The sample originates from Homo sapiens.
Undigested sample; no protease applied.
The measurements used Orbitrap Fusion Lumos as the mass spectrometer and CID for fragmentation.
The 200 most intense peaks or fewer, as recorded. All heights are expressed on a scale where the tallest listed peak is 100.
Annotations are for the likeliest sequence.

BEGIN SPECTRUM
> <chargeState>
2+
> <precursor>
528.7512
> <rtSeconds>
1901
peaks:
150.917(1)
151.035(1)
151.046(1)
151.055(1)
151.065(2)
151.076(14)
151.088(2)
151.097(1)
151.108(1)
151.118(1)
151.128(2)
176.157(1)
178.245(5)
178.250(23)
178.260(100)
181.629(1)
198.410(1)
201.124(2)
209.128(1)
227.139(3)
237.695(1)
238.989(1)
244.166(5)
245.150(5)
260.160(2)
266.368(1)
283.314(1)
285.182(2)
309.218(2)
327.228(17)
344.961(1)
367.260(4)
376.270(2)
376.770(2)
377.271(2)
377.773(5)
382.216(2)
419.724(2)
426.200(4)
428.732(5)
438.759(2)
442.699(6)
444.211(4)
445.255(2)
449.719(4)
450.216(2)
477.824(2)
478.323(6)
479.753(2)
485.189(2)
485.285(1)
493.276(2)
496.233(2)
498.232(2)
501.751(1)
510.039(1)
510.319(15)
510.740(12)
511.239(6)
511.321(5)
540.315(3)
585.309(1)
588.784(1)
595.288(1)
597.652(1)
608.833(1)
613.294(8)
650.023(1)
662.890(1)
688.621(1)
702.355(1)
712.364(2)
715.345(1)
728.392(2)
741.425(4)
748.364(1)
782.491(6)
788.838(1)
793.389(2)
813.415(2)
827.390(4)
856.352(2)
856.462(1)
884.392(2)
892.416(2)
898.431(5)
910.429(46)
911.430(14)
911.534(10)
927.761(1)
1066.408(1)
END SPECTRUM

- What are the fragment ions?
  - y(2), 260.16
- y(5), 613.29
- y(6), 712.36
- y(7), 827.39
- y(8), 898.43
- y(8)^2, 449.72
- b(5), 444.21
- b(9), 910.43
- y(5)-H2O, 595.29
- b(5)-H2O, 426.20
- b(9)-H2O, 892.42
- b(9) iso1, 911.43

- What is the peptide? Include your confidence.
  GTADVTHDLQ
Conf.: confident, 99%

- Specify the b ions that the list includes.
  b5 and b9.

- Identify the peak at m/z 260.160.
  The peak at m/z 260.160 is assigned to y(2), which represents the last 2 residues (LQ), charge 1+.